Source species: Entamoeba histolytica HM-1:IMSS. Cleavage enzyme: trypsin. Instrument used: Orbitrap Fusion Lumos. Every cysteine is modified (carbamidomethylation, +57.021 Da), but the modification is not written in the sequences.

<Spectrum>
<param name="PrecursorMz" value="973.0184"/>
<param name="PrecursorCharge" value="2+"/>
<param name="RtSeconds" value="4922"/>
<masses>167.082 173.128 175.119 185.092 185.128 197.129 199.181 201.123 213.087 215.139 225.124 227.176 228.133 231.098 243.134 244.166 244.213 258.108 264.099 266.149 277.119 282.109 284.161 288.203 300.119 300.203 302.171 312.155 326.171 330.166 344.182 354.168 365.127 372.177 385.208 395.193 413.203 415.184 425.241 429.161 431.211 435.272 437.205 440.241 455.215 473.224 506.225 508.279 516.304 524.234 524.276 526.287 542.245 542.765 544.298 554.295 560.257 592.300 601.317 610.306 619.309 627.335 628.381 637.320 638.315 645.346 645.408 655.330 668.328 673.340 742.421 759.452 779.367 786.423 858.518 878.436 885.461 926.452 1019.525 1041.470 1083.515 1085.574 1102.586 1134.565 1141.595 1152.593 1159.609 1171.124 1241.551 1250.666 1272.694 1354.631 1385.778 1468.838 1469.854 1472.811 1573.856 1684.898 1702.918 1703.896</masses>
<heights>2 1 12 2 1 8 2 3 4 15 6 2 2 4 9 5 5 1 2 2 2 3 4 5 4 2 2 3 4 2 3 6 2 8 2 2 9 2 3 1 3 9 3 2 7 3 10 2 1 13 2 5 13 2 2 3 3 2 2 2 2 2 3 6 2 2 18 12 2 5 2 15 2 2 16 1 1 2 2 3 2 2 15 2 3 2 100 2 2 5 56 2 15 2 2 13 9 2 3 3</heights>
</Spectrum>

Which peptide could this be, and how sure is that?
EIETSLLGEDVNPIFIR
How sure: very strong, 99%

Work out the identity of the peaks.
int SL-CO = 173.128, y1+ = 175.119, int LL-CO = 199.181, int SL = 201.123, int ET-H2O = 213.087, a2+ = 215.139, b2-H2O+ = 225.124, int LL = 227.176, int ET = 231.098, b2+ = 243.134, int TSL-H2O = 284.161, y2+ = 288.203, int TSL = 302.171, a3+ = 344.182, b3-H2O+ = 354.168, b3+ = 372.177, int LGED = 415.184, int IETS = 431.211, y3+ = 435.272, b4-H2O+ = 455.215, b4+ = 473.224, b5-H2O+ = 542.245, b5+ = 560.257, y5-NH3+ = 628.381, a6+ = 645.346, y5+ = 645.408, b6-H2O+ = 655.330, b6+ = 673.340, y6-NH3+ = 742.421, y6+ = 759.452, b7+ = 786.423, y7+ = 858.518, y9+ = 1102.586, y10-H2O+ = 1141.595, y10+ = 1159.609, y11+ = 1272.694, y12+ = 1385.778, y13+ = 1472.811, y14+ = 1573.856, y15-H2O+ = 1684.898

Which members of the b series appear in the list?
b2, b3, b4, b5, b6 and b7.

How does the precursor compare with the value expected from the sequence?
m/z (calc) = 973.0175; error = +0.9 ppm.

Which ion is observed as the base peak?
m/z 1159.609 corresponds to y10+, i.e. the last 10 residues (GEDVNPIFIR), charge 1+.